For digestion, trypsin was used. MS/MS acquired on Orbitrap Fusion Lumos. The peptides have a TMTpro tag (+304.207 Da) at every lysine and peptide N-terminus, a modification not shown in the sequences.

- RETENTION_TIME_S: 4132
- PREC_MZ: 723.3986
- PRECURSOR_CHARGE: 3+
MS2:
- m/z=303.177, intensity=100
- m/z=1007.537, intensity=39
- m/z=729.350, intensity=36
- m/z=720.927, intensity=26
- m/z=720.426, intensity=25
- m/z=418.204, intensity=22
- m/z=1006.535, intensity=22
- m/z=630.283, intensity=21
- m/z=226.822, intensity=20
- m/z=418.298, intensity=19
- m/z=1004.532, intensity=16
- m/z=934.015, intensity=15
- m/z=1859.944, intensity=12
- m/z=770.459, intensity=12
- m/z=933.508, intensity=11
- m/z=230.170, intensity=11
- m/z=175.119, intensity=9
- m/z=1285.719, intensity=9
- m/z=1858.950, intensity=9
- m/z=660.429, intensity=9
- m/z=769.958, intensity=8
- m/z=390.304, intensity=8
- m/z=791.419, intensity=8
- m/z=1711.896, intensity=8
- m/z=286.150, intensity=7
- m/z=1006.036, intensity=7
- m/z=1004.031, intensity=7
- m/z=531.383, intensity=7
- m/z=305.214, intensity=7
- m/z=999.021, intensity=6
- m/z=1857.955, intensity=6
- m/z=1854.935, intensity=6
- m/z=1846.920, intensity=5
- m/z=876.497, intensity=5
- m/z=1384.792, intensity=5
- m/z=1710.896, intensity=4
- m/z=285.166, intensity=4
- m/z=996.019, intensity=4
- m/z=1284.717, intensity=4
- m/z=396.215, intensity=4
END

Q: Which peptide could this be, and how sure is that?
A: LLETMKDVPDDQR, probability 99%

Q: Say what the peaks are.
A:
175.119	y1
285.166	y2-H2O
286.150	y2-NH3
303.177	y2
305.214	cleaved tag
390.304	a1
418.204	y3
418.298	b1
531.383	b2
630.283	y5
660.429	b3
720.426	b7++
720.927	b7++ M+1
729.350	y6
769.958	b8++
770.459	b8++ M+1
933.508	b11++
934.015	b11++ M+1

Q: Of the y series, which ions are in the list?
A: y1, y2, y3, y5 and y6.

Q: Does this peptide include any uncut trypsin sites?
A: The number of missed sites is 1: after K6.